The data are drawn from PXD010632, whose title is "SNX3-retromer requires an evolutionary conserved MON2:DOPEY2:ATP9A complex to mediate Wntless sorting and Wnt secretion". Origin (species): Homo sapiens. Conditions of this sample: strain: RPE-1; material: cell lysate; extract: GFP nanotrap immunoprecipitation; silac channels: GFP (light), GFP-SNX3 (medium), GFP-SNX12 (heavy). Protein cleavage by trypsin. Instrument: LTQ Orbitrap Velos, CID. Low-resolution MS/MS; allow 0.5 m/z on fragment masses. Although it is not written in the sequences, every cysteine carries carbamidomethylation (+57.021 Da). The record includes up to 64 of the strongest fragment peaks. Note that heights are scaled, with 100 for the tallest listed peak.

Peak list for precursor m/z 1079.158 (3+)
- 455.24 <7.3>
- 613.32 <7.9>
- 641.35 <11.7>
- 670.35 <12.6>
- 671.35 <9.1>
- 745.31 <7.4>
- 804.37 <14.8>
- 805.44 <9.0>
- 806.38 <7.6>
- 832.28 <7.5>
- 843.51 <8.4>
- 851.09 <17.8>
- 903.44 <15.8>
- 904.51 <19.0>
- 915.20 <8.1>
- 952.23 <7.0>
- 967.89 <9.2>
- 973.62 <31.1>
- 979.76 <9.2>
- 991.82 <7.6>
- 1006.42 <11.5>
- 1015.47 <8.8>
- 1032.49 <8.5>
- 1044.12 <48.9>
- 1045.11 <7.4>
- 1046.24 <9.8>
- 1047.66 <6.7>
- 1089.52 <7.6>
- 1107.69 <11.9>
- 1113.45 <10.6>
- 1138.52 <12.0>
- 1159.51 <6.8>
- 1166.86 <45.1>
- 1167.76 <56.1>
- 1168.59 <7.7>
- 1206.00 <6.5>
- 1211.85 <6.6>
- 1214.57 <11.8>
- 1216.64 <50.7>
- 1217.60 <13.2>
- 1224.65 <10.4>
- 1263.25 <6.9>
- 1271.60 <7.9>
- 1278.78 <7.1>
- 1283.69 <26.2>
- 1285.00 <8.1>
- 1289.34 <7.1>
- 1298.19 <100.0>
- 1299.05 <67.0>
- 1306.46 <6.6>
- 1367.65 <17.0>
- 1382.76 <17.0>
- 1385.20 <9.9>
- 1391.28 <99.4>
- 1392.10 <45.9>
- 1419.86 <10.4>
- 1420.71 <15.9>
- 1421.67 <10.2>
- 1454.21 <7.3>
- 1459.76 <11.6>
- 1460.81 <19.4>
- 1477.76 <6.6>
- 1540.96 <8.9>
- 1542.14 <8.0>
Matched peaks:
1298.19 y23++
1391.28 y24++
1216.64 y22++
1166.86 y21++
973.62 y25+++
1283.69 b22++
851.09 y15++
1367.65 y12
903.44 b7
804.37 b6
670.35 y6
1138.52 y20++
641.35 b5
1459.76 y25++
1006.42 y26+++
805.44 b6 isotope
1540.96 b27++
613.32 a5
1089.52 b9
455.24 b4
Peptide: AFVHWYVGEGMEEGEFSEAR(+10.01)EDMAALEK(+8.01)
Probability: 99%
Not ruled out: none close
Chemical formula: C130[13C]12H205N29[15N]6O47S2
Calculated monoisotopic mass: 3234.4393 Da
Bond coverage: 12 of 27
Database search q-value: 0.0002
Precursor neutral mass: 3234.452 Da